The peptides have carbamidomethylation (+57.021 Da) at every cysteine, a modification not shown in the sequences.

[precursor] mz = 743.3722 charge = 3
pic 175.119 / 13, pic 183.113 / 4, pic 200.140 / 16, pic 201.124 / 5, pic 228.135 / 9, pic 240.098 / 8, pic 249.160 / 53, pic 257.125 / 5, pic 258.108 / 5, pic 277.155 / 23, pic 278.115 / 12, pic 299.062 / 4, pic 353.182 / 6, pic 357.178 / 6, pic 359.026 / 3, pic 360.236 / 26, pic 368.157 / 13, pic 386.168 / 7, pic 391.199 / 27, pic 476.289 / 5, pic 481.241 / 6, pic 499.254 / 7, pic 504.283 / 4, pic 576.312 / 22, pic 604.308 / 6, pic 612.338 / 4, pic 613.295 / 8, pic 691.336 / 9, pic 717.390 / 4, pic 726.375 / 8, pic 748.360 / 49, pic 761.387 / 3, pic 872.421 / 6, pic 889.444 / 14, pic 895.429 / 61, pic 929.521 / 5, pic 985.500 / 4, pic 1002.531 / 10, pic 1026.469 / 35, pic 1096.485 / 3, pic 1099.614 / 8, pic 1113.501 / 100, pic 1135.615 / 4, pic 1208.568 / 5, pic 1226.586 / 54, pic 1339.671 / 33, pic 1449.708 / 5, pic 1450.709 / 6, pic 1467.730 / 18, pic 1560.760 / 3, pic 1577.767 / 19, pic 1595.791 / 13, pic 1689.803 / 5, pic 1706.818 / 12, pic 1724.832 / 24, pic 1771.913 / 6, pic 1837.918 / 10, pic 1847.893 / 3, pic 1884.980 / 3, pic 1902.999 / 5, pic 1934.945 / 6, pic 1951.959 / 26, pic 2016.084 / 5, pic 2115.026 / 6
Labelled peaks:
y1: 175.12
internal LS-H2O: 183.11
internal NI-CO: 200.14
internal LS: 201.12
internal NI: 228.14
internal EQ-H2O: 240.10
a2: 249.16
internal QQ: 257.13
internal EQ: 258.11
b2: 277.16
internal YN: 278.12
internal NIE: 357.18
y3: 360.24
internal EQQ-H2O: 368.16
internal EQQ: 386.17
b3: 391.20
a4: 476.29
internal IEQQ: 499.25
b4: 504.28
y5: 576.31
y6: 691.34
y7: 748.36
b6: 761.39
b7-NH3: 872.42
b7: 889.44
y8: 895.43
b8-NH3: 985.50
b8: 1002.53
y9: 1026.47
y10-NH3: 1096.49
y10: 1113.50
y11-H2O: 1208.57
y11: 1226.59
y12: 1339.67
y13-H2O: 1449.71
y13-NH3: 1450.71
y13: 1467.73
y14-H2O: 1577.77
y14: 1595.79
y15-H2O: 1706.82
y15: 1724.83
y16: 1837.92
y17-NH3: 1934.95
y17: 1951.96
y18: 2115.03
Possible peptides:
1. LYNIEQQLLSMFGDTDGKR | 99%
Precursor error: +0.2 ppm; Bonds covered: 16 of 18; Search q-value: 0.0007; Order taken from the database: T15-D16, G17-K18

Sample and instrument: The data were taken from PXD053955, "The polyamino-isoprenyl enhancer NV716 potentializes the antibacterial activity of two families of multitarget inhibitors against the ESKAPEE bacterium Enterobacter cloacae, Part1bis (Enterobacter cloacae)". Organism(s): Enterobacter cloacae. Sample conditions: strain: ATCC 23355; material: cell lysate; extract: streptavidin enrichment of click-labelled proteins. Protein digestion was performed with trypsin. Run on Q Exactive Plus. Fragment peaks have been charge-reduced to 1+ wherever their charge could be determined.